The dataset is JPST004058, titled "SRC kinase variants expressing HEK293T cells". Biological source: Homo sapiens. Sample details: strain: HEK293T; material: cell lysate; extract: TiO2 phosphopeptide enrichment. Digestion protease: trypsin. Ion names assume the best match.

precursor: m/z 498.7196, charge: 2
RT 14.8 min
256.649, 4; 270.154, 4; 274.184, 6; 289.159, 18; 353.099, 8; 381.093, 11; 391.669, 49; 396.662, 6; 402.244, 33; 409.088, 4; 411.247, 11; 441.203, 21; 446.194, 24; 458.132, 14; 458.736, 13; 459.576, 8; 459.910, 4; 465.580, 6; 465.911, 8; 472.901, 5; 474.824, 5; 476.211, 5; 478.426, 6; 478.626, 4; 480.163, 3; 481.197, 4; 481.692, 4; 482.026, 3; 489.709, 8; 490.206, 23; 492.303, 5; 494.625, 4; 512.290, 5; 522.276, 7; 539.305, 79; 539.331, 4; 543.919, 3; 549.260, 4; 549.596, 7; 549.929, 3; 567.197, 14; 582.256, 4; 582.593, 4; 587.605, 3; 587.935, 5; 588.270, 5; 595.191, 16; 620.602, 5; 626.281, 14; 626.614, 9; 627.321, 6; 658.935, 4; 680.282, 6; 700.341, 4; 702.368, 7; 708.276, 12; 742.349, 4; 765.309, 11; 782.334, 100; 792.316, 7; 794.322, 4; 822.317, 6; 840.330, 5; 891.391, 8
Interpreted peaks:
y2 +NR: 289.16
y3 +L: 402.24
y4 +H: 539.31
y4++: 270.15
y5 +Y[Phospho]: 782.33
y5++: 391.67
y6++ +V: 441.20
b3 +DVY[Phospho]: 458.13
b4 +H: 595.19
b5 +L: 708.28
b6 +N: 822.32
y4-NH3: 522.28
y5-NH3: 765.31
a4: 567.20
a5: 680.28
a6: 794.32
precursor-H2O++: 489.71
precursor-NH3++: 490.21
int. Y[Phospho]H-CO: 353.10
int. Y[Phospho]H: 381.09
int. VY[Phospho]H: 480.16
Sequence: DVY[Phospho]HLNR (secure)
Mods: phosphorylation on Y3
Formula: C40H62N13O15P
Precursor error: +2.1 ppm
Intensity explained: 63%
Backbone bonds with an ion: 6 of 6
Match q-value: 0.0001
Precursor neutral mass: 995.425 Da
Residues the ladder does not order: none